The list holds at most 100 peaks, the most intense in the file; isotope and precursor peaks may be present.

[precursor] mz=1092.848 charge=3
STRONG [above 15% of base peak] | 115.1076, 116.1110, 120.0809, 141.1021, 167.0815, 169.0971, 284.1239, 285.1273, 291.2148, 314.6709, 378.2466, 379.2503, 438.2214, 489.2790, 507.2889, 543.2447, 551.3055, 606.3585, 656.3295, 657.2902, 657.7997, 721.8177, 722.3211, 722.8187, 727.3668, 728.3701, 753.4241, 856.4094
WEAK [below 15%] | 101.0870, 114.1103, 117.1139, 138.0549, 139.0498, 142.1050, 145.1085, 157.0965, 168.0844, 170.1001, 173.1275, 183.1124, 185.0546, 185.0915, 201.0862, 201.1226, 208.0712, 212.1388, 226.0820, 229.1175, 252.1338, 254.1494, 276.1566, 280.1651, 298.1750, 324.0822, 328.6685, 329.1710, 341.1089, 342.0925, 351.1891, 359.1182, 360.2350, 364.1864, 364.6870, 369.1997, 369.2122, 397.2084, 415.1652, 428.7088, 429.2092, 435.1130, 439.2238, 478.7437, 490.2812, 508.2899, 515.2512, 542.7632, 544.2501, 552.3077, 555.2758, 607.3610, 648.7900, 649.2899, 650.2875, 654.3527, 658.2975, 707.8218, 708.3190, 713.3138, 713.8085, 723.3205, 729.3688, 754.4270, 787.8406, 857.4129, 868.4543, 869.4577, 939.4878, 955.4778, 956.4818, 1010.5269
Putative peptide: [+144.1021]-SHC[+71.0371]IAEVENDEMPADLPSLAADFVESK[+144.1021]
Match confidence: very likely
Lower-ranked matches: nothing close
Calculated mass: 3275.5570 Da
Explained intensity: 81%
Backbone bonds with an ion: 17 of 26
Taxon: Homo sapiens
Precursor neutral mass: 3275.522 Da
Order taken from the database: S1-H2, N9-E11, M12-L16, P17-L19
Assigned peaks: int(PAD) 284.12 | y(2) 378.25 | reporter ion 116.11 | int(PA) 169.10 | int(PA-CO) 141.10 | y(3) 507.29 | y(3)-H2O 489.28 | b(5) 727.37 | b(11) 2+ isotope 722.32 | int(PS-H2O) 167.08 | y(5) 753.42 | y(1) 291.21 | b(4) 656.33 | y(4) 606.36 | b(3) 543.24 | b(11) 2+ 721.82 | b(6) 856.41 | y(2) isotope 379.25 | int(PAD) isotope 285.13 | b(5) isotope 728.37 | b(11) 2+ 2nd isotope 722.82 | immonium F 120.08 | reporter ion 115.11 | y(5) isotope 754.43 | int(PADL) 397.21 | b(5) 2+ 364.19 | int(LPS-H2O) 280.17 | a(3) 515.25 | reporter ion 117.11 | b(10)-NH3 2+ 648.79 | int(END-H2O) 341.11 | y(4) isotope 607.36 | int(MPAD) 415.17 | reporter ion 114.11 | b(6) isotope 857.41 | b(4) 2+ 328.67 | tag ion 145.11 | int(PSLA) 369.21 | b(6) 2+ 428.71 | y(3) isotope 508.29 | int(SL-H2O) 183.11 | y(3)-H2O isotope 490.28 | y(11) 2+ 654.35 | int(PS-CO) 157.10 | b(2) 369.20 | int(PSLAAD) 555.28 | int(PA-CO) isotope 142.11 | b(2)-H2O 351.19 | int(SL) 201.12 | int(AE) 201.09 | y(8) 1010.53 | y(3) 2+ 254.15 | int(EV) 229.12 | y(2)-H2O 360.24 | b(10)-NH3 2+ isotope 649.29 | b(7) 955.48 | b(11) 2+ 3rd isotope 723.32 | b(5) 2nd isotope 729.37 | b(3) isotope 544.25 | y(6) 868.45 | int(PS) 185.09 | int(LPS) 298.18 | b(5) 2+ isotope 364.69 | b(7) isotope 956.48 | int(SL-CO) 173.13 | y(7) 939.49 | int(END) 359.12 | y(6) isotope 869.46 | b(8) 2+ 542.76 | int(PA) isotope 170.10 | b(4) 2+ isotope 329.17 | int(PS-H2O) isotope 168.08

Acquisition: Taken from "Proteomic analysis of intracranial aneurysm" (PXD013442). Species sampled: Homo sapiens. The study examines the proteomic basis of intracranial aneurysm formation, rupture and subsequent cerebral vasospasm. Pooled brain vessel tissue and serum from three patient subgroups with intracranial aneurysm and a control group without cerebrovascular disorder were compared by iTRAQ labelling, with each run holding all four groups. Conditions of this sample: material: brain vessel tissue; groups in itraq mix: control and three intracranial aneurysm subgroups (pooled). For digestion, trypsin was used. Instrument: LTQ Orbitrap, HCD.